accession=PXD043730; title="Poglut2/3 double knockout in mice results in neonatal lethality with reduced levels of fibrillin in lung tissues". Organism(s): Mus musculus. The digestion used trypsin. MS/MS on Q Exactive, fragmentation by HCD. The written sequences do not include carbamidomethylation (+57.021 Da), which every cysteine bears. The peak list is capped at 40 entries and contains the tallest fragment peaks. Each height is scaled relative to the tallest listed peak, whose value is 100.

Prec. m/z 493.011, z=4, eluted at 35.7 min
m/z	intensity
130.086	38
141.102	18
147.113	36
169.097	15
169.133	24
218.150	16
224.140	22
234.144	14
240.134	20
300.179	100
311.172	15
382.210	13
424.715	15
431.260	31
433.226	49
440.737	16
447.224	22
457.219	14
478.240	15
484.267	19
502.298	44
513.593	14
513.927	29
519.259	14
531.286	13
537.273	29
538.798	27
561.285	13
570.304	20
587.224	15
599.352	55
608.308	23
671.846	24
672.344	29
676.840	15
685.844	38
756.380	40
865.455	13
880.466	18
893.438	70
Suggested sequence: DANRLWHPVGSHPAAAAAK (0.99)
PTMs: none; Chemical formula: C87H133N29O24; Calculated mass: 1968.0078 Da; Share of listed intensity explained: 72%; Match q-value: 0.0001; Neutral mass: 1968.015 Da; Stretches of unproven order: D1-R4, P8-V9, G10-H12
Peak assignments:
y1-NH3	130.086
internal PA-CO	141.102
y1	147.113
internal PA	169.097
y2	218.150
internal PAA	240.134
y7++	300.179
internal PAAA	311.172
internal PAAAA	382.210
y5	431.260
y10++	440.737
b7++	447.224
b4	457.219
internal PVGSH	478.240
y6	502.298
b14+++	513.593
b15+++	537.273
y12++	538.798
b5	570.304
y7	599.352
b18+++	608.308
b12-H2O++	676.840
b12++	685.844
b6	756.380
y10	880.466
b7	893.438